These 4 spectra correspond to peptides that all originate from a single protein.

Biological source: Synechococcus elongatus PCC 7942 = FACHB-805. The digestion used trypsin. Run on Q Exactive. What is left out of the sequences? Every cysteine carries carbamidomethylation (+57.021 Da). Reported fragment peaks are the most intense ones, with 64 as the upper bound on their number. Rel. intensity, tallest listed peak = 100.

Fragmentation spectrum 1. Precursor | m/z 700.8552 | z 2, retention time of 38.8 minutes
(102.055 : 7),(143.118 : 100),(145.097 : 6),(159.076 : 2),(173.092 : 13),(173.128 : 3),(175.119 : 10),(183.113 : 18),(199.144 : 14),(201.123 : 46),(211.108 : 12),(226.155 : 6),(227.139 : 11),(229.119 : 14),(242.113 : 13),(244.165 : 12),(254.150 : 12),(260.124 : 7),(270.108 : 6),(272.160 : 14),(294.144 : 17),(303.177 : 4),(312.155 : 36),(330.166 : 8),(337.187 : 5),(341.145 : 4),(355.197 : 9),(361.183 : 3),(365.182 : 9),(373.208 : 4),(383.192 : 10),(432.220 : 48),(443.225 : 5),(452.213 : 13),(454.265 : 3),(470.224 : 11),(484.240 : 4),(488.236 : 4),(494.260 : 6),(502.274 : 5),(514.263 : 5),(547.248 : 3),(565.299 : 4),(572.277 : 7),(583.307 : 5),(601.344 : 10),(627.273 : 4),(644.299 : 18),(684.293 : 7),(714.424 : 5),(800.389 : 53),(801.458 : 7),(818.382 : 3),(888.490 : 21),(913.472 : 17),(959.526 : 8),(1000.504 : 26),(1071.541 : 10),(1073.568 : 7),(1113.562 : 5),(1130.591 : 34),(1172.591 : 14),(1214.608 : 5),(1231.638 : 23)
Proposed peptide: EVTASLVGPDAGRE, high, 99%
Annotation:
(102.055 : 7) a(1),(143.118 : 100) ?,(145.097 : 6) int(TA-CO),(159.076 : 2) int(AS),(173.092 : 13) int(TA),(173.128 : 3) ?,(175.119 : 10) ?,(183.113 : 18) ?,(199.144 : 14) ?,(201.123 : 46) a(2),(211.108 : 12) b(2)-H2O,(226.155 : 6) ?,(227.139 : 11) ?,(229.119 : 14) b(2),(242.113 : 13) int(TAS-H2O),(244.165 : 12) ?,(254.150 : 12) int(VGP),(260.124 : 7) int(TAS),(270.108 : 6) int(GPD),(272.160 : 14) int(VTA),(294.144 : 17) ?,(303.177 : 4) ?,(312.155 : 36) b(3)-H2O,(330.166 : 8) b(3),(337.187 : 5) ?,(341.145 : 4) int(GPDA),(355.197 : 9) ?,(361.183 : 3) y(3),(365.182 : 9) ?,(373.208 : 4) int(TASL),(383.192 : 10) b(4)-H2O,(432.220 : 48) y(4),(443.225 : 5) ?,(452.213 : 13) ?,(454.265 : 3) ?,(470.224 : 11) b(5)-H2O,(484.240 : 4) ?,(488.236 : 4) b(5),(494.260 : 6) ?,(502.274 : 5) ?,(514.263 : 5) ?,(547.248 : 3) y(5),(565.299 : 4) ?,(572.277 : 7) ?,(583.307 : 5) b(6)-H2O,(601.344 : 10) ?,(627.273 : 4) y(6)-NH3,(644.299 : 18) y(6),(684.293 : 7) y(7)-NH3,(714.424 : 5) ?,(800.389 : 53) y(8),(801.458 : 7) ?,(818.382 : 3) ?,(888.490 : 21) ?,(913.472 : 17) y(9),(959.526 : 8) ?,(1000.504 : 26) y(10),(1071.541 : 10) y(11),(1073.568 : 7) ?,(1113.562 : 5) ?,(1130.591 : 34) ?,(1172.591 : 14) y(12),(1214.608 : 5) ?,(1231.638 : 23) ?

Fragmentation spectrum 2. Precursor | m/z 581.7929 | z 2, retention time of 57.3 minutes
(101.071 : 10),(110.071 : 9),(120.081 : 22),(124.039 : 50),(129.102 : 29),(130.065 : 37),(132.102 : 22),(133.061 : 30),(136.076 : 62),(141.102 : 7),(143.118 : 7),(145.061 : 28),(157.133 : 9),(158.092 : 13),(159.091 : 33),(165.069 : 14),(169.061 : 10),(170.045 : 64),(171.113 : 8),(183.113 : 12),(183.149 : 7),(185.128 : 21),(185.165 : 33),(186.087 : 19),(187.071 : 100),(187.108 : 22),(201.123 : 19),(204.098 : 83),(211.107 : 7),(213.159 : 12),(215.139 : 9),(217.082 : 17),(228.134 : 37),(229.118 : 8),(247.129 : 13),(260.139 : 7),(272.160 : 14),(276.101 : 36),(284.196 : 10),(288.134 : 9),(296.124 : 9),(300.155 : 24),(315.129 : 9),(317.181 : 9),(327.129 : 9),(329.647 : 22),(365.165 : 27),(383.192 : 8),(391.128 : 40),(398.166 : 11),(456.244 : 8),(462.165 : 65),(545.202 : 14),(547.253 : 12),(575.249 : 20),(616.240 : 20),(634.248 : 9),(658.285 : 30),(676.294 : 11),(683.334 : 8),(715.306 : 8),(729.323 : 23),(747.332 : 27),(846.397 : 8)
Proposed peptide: M(ox)QDAITAVINA, high, 99%
Annotation:
(101.071 : 10) imm. Q,(110.071 : 9) ?,(120.081 : 22) ?,(124.039 : 50) ?,(129.102 : 29) ?,(130.065 : 37) ?,(132.102 : 22) ?,(133.061 : 30) ?,(136.076 : 62) ?,(141.102 : 7) ?,(143.118 : 7) ?,(145.061 : 28) ?,(157.133 : 9) ?,(158.092 : 13) ?,(159.091 : 33) ?,(165.069 : 14) ?,(169.061 : 10) ?,(170.045 : 64) ?,(171.113 : 8) ?,(183.113 : 12) ?,(183.149 : 7) ?,(185.128 : 21) ?,(185.165 : 33) ?,(186.087 : 19) y(2)-H2O,(187.071 : 100) y(2)-NH3,(187.108 : 22) ?,(201.123 : 19) ?,(204.098 : 83) y(2),(211.107 : 7) ?,(213.159 : 12) ?,(215.139 : 9) ?,(217.082 : 17) ?,(228.134 : 37) ?,(229.118 : 8) ?,(247.129 : 13) ?,(260.139 : 7) ?,(272.160 : 14) int(TAV),(276.101 : 36) b(2),(284.196 : 10) int(AVI),(288.134 : 9) ?,(296.124 : 9) ?,(300.155 : 24) y(3)-NH3,(315.129 : 9) int(QDA),(317.181 : 9) y(3),(327.129 : 9) b(3)-CH4SO,(329.647 : 22) ?,(365.165 : 27) ?,(383.192 : 8) ?,(391.128 : 40) b(3),(398.166 : 11) b(4)-CH4SO,(456.244 : 8) ?,(462.165 : 65) b(4),(545.202 : 14) ?,(547.253 : 12) a(5),(575.249 : 20) b(5),(616.240 : 20) ?,(634.248 : 9) ?,(658.285 : 30) b(6)-H2O,(676.294 : 11) b(6),(683.334 : 8) b(7)-CH4SO,(715.306 : 8) ?,(729.323 : 23) b(7)-H2O,(747.332 : 27) b(7),(846.397 : 8) b(8)

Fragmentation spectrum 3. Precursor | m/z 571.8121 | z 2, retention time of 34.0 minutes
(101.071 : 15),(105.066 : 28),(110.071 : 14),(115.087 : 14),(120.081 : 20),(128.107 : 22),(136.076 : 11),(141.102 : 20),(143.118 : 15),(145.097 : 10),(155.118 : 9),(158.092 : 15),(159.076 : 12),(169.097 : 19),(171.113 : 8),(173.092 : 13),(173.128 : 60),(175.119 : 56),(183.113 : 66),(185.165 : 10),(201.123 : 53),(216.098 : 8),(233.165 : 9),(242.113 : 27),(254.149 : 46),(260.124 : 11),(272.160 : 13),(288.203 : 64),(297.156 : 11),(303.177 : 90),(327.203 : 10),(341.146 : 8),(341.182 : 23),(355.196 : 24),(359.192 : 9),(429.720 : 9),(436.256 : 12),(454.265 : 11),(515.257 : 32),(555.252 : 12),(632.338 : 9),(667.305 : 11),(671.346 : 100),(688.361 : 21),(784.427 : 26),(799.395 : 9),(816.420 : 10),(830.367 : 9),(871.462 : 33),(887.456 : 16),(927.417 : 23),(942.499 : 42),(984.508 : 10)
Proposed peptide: VTASLVGPDAGR, high, 99%
Annotation:
(101.071 : 15) ?,(105.066 : 28) ?,(110.071 : 14) ?,(115.087 : 14) ?,(120.081 : 20) ?,(128.107 : 22) ?,(136.076 : 11) ?,(141.102 : 20) ?,(143.118 : 15) ?,(145.097 : 10) int(TA-CO),(155.118 : 9) ?,(158.092 : 15) y(1)-NH3,(159.076 : 12) int(AS),(169.097 : 19) ?,(171.113 : 8) ?,(173.092 : 13) int(TA),(173.128 : 60) a(2),(175.119 : 56) y(1),(183.113 : 66) b(2)-H2O,(185.165 : 10) ?,(201.123 : 53) b(2),(216.098 : 8) ?,(233.165 : 9) ?,(242.113 : 27) int(TAS-H2O),(254.149 : 46) b(3)-H2O,(260.124 : 11) int(TAS),(272.160 : 13) b(3),(288.203 : 64) ?,(297.156 : 11) ?,(303.177 : 90) y(3),(327.203 : 10) ?,(341.146 : 8) int(GPDA),(341.182 : 23) b(4)-H2O,(355.196 : 24) ?,(359.192 : 9) b(4),(429.720 : 9) ?,(436.256 : 12) ?,(454.265 : 11) b(5)-H2O,(515.257 : 32) y(5),(555.252 : 12) y(6)-NH3,(632.338 : 9) ?,(667.305 : 11) ?,(671.346 : 100) y(7),(688.361 : 21) ?,(784.427 : 26) y(8),(799.395 : 9) ?,(816.420 : 10) ?,(830.367 : 9) ?,(871.462 : 33) y(9),(887.456 : 16) ?,(927.417 : 23) ?,(942.499 : 42) y(10),(984.508 : 10) ?

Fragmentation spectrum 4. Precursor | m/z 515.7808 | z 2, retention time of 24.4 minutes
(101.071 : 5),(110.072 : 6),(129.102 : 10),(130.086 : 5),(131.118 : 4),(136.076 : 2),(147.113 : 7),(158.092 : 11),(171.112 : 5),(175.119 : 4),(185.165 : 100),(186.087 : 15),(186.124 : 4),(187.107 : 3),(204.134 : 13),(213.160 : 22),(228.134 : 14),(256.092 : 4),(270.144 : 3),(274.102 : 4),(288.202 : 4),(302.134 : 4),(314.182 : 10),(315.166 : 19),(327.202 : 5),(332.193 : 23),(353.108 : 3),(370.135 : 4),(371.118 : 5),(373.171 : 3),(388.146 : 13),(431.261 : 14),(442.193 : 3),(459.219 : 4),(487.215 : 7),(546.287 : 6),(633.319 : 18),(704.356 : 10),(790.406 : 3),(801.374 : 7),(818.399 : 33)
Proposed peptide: VINASDVQGK, high, 99%
Annotation:
(101.071 : 5) imm. Q,(110.072 : 6) ?,(129.102 : 10) y(1)-H2O,(130.086 : 5) y(1)-NH3,(131.118 : 4) ?,(136.076 : 2) ?,(147.113 : 7) y(1),(158.092 : 11) int(NA-CO),(171.112 : 5) ?,(175.119 : 4) ?,(185.165 : 100) a(2),(186.087 : 15) int(NA),(186.124 : 4) y(2)-H2O,(187.107 : 3) y(2)-NH3,(204.134 : 13) y(2),(213.160 : 22) b(2),(228.134 : 14) int(IN),(256.092 : 4) int(ASD-H2O),(270.144 : 3) ?,(274.102 : 4) int(ASD),(288.202 : 4) ?,(302.134 : 4) int(SDV),(314.182 : 10) y(3)-H2O,(315.166 : 19) y(3)-NH3,(327.202 : 5) b(3),(332.193 : 23) y(3),(353.108 : 3) ?,(370.135 : 4) ?,(371.118 : 5) ?,(373.171 : 3) int(ASDV),(388.146 : 13) int(NASD),(431.261 : 14) y(4),(442.193 : 3) ?,(459.219 : 4) ?,(487.215 : 7) ?,(546.287 : 6) y(5),(633.319 : 18) y(6),(704.356 : 10) y(7),(790.406 : 3) ?,(801.374 : 7) y(8)-NH3,(818.399 : 33) y(8)

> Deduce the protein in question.
Allophycocyanin beta chain (apcB, P06113, Synechococcus sp.).

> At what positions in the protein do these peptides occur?
MQDAITAVINA (1-11), VINASDVQGK (8-17), EVTASLVGPDAGRE (135-148), VTASLVGPDAGR (136-147).

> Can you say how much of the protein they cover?
31 out of 161 residues (19%).